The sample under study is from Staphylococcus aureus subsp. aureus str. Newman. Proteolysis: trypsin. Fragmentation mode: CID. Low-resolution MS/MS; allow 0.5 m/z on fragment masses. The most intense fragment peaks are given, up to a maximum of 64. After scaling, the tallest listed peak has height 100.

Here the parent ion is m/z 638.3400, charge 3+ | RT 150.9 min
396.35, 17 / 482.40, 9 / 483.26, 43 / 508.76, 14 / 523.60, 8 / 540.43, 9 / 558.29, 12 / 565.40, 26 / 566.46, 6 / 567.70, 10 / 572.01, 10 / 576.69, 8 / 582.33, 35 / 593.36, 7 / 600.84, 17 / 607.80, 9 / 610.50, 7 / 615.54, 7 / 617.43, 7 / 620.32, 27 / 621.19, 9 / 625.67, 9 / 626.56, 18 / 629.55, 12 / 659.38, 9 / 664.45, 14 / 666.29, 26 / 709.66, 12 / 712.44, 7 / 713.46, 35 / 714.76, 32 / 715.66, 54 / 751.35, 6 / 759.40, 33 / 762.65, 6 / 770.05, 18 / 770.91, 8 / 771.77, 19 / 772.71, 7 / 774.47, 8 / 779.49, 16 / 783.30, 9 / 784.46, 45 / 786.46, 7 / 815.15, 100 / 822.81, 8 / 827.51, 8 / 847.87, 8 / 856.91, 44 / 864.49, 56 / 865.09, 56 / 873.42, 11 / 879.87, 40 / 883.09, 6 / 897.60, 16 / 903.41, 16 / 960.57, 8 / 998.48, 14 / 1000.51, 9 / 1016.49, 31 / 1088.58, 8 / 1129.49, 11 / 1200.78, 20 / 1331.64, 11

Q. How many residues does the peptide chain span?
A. It has 17 residues.

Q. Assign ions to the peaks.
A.
396.35 → y(3)+ +QIK(+8)
483.26 → y(4)+ +S
582.33 → y(5)+ +V
713.46 → y(6)+ +M
784.46 → y(7)+ +A
897.60 → y(8)+ +L
856.91 → y(15)++
558.29 → b(5)+
659.38 → b(6)+ +T
774.47 → b(7)+ +D
903.41 → b(8)+ +E
1016.49 → b(9)+ +I
508.76 → b(9)++
1129.49 → b(10)+ +L
600.84 → b(11)++ +A
1331.64 → b(12)+ +M
666.29 → b(12)++
715.66 → b(13)++ +V
759.40 → b(14)++ +S
879.87 → b(16)++ +QI
998.48 → b(9)-H2O+
565.40 → b(10)++ or y(5)-NH3+

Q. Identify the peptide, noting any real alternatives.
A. SIEEVTDEILAMVSQIK(+8) - 99%